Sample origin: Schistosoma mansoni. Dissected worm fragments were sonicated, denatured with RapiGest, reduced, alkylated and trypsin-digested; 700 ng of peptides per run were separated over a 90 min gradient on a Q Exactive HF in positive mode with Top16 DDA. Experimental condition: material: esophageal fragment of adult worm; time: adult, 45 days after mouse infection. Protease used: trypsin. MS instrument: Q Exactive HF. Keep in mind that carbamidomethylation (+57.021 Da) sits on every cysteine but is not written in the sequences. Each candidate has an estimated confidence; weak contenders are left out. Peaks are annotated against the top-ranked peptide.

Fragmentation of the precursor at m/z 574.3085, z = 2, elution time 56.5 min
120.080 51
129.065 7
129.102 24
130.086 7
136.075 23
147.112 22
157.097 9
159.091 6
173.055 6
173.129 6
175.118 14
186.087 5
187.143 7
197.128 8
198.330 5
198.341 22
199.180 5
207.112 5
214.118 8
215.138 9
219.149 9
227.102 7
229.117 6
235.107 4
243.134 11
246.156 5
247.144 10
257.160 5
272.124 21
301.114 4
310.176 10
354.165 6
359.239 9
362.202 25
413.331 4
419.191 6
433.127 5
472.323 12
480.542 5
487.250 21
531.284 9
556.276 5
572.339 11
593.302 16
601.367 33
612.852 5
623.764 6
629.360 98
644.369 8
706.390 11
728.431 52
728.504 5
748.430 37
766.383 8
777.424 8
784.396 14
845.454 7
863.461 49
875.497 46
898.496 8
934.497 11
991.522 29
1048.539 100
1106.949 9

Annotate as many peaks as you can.
120.080 -> Imm-F, 129.065 -> GA internal, 129.102 -> a2, 157.097 -> b2, 175.118 -> y1, 186.087 -> GGA internal, 214.118 -> b3, 215.138 -> EI-CO internal, 243.134 -> EI internal, 246.156 -> y2, 301.114 -> GGAD internal, 359.239 -> y3, 472.323 -> y4, 601.367 -> y5, 748.430 -> y6, 845.454 -> y7-H2O, 863.461 -> y7, 934.497 -> y8, 991.522 -> y9, 1048.539 -> y10

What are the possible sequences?
VGGADFEILAR - 0.99

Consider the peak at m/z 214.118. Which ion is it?
mz=214.118; ion=b3; description=the first 3 residues (VGG), charge 1+

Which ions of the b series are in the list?
b2 and b3.